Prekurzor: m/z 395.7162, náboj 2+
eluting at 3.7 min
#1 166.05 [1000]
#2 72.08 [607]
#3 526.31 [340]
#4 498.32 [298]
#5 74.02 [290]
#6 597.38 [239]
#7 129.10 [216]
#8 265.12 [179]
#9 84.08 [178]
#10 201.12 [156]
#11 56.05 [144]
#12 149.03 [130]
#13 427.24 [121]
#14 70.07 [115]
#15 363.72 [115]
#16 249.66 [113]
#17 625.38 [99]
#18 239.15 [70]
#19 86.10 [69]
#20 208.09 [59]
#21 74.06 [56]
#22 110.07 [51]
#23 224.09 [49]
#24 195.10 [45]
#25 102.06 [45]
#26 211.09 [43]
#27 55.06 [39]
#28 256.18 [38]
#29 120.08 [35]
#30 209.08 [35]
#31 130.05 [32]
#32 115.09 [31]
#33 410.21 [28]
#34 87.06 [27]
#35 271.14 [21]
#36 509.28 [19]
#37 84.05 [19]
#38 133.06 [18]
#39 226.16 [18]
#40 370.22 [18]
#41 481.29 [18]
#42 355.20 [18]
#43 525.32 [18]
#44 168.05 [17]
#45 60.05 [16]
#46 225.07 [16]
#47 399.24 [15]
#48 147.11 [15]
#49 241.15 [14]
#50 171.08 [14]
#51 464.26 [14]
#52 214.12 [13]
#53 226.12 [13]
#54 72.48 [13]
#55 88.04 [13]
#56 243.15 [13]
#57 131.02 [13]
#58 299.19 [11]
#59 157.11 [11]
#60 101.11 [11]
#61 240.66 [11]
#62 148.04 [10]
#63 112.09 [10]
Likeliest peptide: VRNGVVM[+15.9949]
Estimated confidence: 99%
PTMs: oxidation on M7; Molecular formula: C32H59N11O10S; Calculated mass: 789.4167 Da; Precursor error: +1.4 ppm; Explained intensity: 63%; Order not shown by the fragments: V1-R2
Matched peaks:
166.05  y1
72.08  immonium V
526.31  b5
498.32  a5
597.38  a6
265.12  y2
201.12  y2-CH4SO
427.24  b4
363.72  p-CH4SO++
625.38  b6
239.15  b2-NH3
102.06  y1-CH4SO
256.18  b2
410.21  b4-NH3
87.06  immonium N
271.14  NGV internal
509.28  b5-NH3
370.22  b3
399.24  a4
214.12  b4++
148.04  y1-H2O
112.09  immonium R-NH3

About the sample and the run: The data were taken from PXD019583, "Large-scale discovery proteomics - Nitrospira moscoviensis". Sampled organism(s): Nitrospira moscoviensis. Experimental condition: strain: M-1; genome: NZ_CP011801.1; material: cells; medium: NOB mineral salts medium with nitrite; setting: membrane bioreactor, steady state; extract: membrane protein fraction (DDM solubilised). Proteins were digested with chymotrypsin. Which instrument? Q Exactive.